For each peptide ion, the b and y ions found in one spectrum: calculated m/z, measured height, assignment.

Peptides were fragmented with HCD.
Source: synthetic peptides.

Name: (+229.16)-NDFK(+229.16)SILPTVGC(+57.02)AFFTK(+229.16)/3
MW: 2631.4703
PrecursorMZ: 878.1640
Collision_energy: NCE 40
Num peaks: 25
344.213 16 b1+
376.276 58 y1+
459.240 57 b2+
477.323 61 y2+
482.287 22 b4++
525.803 99 b5++
582.345 100 b6++
606.308 10 b3+
624.392 57 y3+
638.887 86 b7++
687.413 7 b8++
737.937 18 b9++
771.460 37 y4+
815.982 5 b11++
842.497 19 y5+
895.997 3 b12++
963.566 16 b4+
1002.528 7 y6+
1050.598 16 b5+
1059.549 19 y7+
1158.618 5 y8+
1163.682 11 b6+
1259.666 4 y9+
1276.767 9 b7+
1356.718 9 y10+

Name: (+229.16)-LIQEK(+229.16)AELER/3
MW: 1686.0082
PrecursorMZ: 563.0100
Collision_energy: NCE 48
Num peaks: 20
175.119 100 y1+
304.162 9 y2+
343.254 68 b1+
417.246 28 y3+
456.338 36 b2+
487.795 6 y6++
535.852 23 b5++
546.288 5 y4+
552.317 2 y7++
571.371 13 b6++
584.397 21 b3+
616.346 4 y8++
617.325 10 y5+
635.892 17 b7++
672.888 7 y9++
692.434 2 b8++
713.440 15 b4+
756.956 3 b9++
974.583 1 y6+
1231.684 2 y8+

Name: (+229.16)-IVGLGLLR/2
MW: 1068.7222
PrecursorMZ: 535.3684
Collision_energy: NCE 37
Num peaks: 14
175.119 100 y1+
288.203 5 y2+
343.254 48 b1+
401.287 2 y3+
442.323 19 b2+
458.309 7 y4+
499.344 20 b3+
571.393 4 y5+
612.428 15 b4+
628.414 23 y6+
669.450 71 b5+
727.482 48 y7+
782.534 50 b6+
895.618 14 b7+

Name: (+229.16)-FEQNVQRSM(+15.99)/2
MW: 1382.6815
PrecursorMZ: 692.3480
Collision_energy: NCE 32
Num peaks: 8
377.239 33 b1+
506.281 67 b2+
566.309 100 b7++
609.825 67 b8++
634.340 33 b3+
748.383 100 b4+
847.451 100 b5+
975.510 67 b6+

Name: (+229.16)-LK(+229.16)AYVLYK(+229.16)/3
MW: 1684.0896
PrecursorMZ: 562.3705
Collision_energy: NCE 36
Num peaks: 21
270.173 1 y2++
343.254 13 b1+
350.760 21 b2++
376.276 37 y1+
386.278 39 b3++
467.810 100 b4++
517.344 82 b5++
539.339 66 y2+
573.886 59 b6++
652.423 63 y3+
655.418 15 b7++
671.929 25 y7++
700.512 3 b2+
751.492 35 y4+
771.549 5 b3+
914.555 16 y5+
934.613 12 b4+
985.592 14 y6+
1033.681 13 b5+
1146.765 11 b6+
1309.828 3 b7+

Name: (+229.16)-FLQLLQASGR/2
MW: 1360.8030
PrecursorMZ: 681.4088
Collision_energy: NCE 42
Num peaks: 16
175.119 58 y1+
232.140 16 y2+
319.172 17 y3+
377.239 100 b1+
390.210 23 y4+
490.323 44 b2+
518.268 14 y5+
618.381 83 b3+
631.352 17 y6+
731.465 61 b4+
744.436 17 y7+
844.549 23 b5+
872.495 18 y8+
972.608 9 b6+
985.579 25 y9+
1043.645 2 b7+

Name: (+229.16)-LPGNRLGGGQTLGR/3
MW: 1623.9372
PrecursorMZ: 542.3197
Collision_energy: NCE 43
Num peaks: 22
175.119 50 y1+
232.140 15 y2+
343.254 100 b1+
345.224 11 y3+
384.240 13 b5++
440.307 3 b2+
446.272 12 y4+
497.328 22 b3+
497.803 4 b8++
507.794 3 y10++
526.314 17 b9++
574.331 3 y5+
590.343 22 b10++
593.326 5 y12++
611.371 13 b4+
631.352 9 y6+
640.867 13 b11++
641.852 72 y13++
688.374 17 y7+
725.920 11 b13++
745.395 67 y8+
858.479 31 y9+

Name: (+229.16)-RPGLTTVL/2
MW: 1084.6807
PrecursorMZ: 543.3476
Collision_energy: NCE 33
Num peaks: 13
132.102 8 y1+
231.170 11 y2+
327.218 3 b4++
332.218 2 y3+
377.742 7 b5++
386.271 12 b1+
428.266 53 b6++
477.800 100 b7++
653.430 2 b4+
700.424 6 y7+
754.477 4 b5+
855.525 14 b6+
954.593 5 b7+

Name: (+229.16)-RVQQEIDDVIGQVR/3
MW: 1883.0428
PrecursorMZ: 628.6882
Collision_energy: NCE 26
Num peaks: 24
175.119 16 y1+
193.639 2 b1++
243.174 1 b2++
274.187 2 y2+
307.203 6 b3++
371.232 6 b4++
402.246 3 y3+
435.753 29 b5++
459.267 24 y4+
492.295 15 b6++
549.809 59 b7++
572.352 27 y5+
607.322 100 b8++
656.857 39 b9++
671.420 38 y6+
713.399 19 b10++
741.909 7 b11++
786.447 32 y7+
805.939 13 b12++
855.473 8 b13++
870.500 3 b5+
901.474 21 y8+
1014.558 11 y9+
1143.600 3 y10+

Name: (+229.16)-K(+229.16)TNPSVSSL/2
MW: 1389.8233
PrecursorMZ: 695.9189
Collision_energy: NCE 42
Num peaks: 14
132.102 5 y1+
219.134 10 y2+
306.166 2 y3+
450.289 20 b4++
493.805 100 b5++
543.340 17 b6++
586.856 12 b7++
587.428 7 b1+
589.319 2 y6+
630.372 2 b8++
688.476 3 b2+
802.519 14 b3+
899.571 2 b4+
986.604 4 b5+